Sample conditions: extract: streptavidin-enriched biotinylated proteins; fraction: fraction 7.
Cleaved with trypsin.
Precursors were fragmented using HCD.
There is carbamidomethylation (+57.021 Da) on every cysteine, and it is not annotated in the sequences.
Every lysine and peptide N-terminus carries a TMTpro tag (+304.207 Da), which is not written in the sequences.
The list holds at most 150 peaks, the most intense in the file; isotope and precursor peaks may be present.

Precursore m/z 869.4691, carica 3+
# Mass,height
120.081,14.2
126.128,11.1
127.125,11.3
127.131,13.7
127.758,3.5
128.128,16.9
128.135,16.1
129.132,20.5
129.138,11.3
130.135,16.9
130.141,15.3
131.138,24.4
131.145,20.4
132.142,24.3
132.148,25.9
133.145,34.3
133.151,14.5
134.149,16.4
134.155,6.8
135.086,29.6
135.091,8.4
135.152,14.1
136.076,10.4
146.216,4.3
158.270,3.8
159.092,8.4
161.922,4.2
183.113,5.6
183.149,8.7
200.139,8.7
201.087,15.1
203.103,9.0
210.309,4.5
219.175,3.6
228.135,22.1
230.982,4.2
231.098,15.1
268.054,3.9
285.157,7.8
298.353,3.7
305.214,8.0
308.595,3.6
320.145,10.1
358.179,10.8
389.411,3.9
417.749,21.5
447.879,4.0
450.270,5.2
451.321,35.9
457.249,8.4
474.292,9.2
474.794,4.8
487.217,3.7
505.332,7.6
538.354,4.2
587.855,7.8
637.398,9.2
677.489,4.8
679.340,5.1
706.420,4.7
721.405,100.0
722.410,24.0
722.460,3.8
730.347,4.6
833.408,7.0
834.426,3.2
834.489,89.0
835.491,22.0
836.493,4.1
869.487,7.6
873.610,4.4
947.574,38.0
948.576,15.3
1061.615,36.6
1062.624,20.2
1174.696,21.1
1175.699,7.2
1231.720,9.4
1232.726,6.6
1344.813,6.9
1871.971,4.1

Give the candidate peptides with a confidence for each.
SITDIINIGIGGSDLGPLM[Oxidation]VTEA (0.95)

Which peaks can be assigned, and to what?
126.128 reporter, 127.125 reporter, 127.131 reporter, 128.128 reporter, 128.135 reporter, 129.132 reporter, 129.138 reporter, 130.135 reporter, 130.141 reporter, 131.138 reporter, 131.145 reporter, 132.142 reporter, 132.148 reporter, 133.145 reporter, 133.151 reporter, 134.149 reporter, 134.155 reporter, 135.152 reporter, 200.139 internal IN-CO, 201.087 y2-H2O+, 203.103 internal TE-CO, 228.135 internal IN, 231.098 internal TE, 285.157 internal NIG, 305.214 whole tag, 320.145 y3+, 358.179 internal PLM[Oxidation], 457.249 internal PLM[Oxidation]V, 505.332 b2+, 721.405 b4+, 722.410 b4+ iso1, 833.408 y8+, 834.489 b5+, 835.491 b5+ iso1, 836.493 b5+ iso2, 947.574 b6+, 948.576 b6+ iso1, 1061.615 b7+, 1062.624 b7+ iso1, 1174.696 b8+, 1175.699 b8+ iso1, 1231.720 b9+, 1232.726 b9+ iso1, 1344.813 b10+

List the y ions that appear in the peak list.
y3 and y8.

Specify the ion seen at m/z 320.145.
Peak at m/z 320.145, assigned y3+: the last 3 residues (TEA), charge 1+.

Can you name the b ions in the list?
b2, b4, b5, b6, b7, b8, b9 and b10.

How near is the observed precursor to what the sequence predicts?
Using the theoretical m/z of 869.4688, one obtains an error of +0.4 ppm.